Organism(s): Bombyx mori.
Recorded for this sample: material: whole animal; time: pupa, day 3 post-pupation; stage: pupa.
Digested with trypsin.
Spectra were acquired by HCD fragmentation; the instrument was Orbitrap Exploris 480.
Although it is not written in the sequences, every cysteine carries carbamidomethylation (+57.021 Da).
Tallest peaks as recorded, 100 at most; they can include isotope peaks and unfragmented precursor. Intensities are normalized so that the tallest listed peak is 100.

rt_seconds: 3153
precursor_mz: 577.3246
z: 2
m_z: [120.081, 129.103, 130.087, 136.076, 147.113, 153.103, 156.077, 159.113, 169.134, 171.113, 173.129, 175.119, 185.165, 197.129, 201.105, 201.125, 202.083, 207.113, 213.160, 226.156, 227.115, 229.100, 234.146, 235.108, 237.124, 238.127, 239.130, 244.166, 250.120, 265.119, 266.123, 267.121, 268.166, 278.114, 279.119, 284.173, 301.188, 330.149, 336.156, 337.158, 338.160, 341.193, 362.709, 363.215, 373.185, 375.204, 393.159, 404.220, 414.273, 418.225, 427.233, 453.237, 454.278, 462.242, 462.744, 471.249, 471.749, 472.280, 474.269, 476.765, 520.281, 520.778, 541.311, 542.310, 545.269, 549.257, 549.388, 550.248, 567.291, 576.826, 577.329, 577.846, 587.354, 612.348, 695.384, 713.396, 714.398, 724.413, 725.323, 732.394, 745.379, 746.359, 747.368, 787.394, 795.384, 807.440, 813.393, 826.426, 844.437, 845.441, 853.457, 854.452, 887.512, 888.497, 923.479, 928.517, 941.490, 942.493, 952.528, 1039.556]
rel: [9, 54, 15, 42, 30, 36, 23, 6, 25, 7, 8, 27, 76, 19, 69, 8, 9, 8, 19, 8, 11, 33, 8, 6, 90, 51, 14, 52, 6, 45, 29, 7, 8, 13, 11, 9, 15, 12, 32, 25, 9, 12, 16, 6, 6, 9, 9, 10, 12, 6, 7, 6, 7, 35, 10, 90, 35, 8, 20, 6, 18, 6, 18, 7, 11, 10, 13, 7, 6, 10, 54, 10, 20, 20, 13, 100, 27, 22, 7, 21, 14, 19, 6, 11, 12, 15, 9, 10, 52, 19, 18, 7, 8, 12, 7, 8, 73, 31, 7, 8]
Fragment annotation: y1 +K = 147.11, y2 +H = 284.17, y3 +G = 341.19, y4 +L = 454.28, y5 +S = 541.31, y6 +A = 612.35, y7 +T = 713.40, y8 +M = 844.44, y9 +P = 941.49, y9^2+ = 471.25, b2 +LV = 213.16, y1-H2O = 129.10, y1-NH3 = 130.09, y7-H2O = 695.38, y8-H2O = 826.43, y9-H2O = 923.48, y9-H2O^2+ = 462.24, a2 = 185.17, parent^2+ = 577.33, PMT internal = 330.15, y9-H2O^2+ isotope = 462.74, y9^2+ isotope = 471.75, y5 isotope = 542.31, y7 isotope = 714.40, y8 isotope = 845.44, y9 isotope = 942.49
Candidate: LVPMTASLGHK (confident)
Elemental formula: C51H88N14O14S | Monoisotopic mass: 1152.6325 Da | Error: +1.8 ppm | Bonds covered: 9 of 10 | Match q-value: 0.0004 | Residues the ladder does not order: L1-V2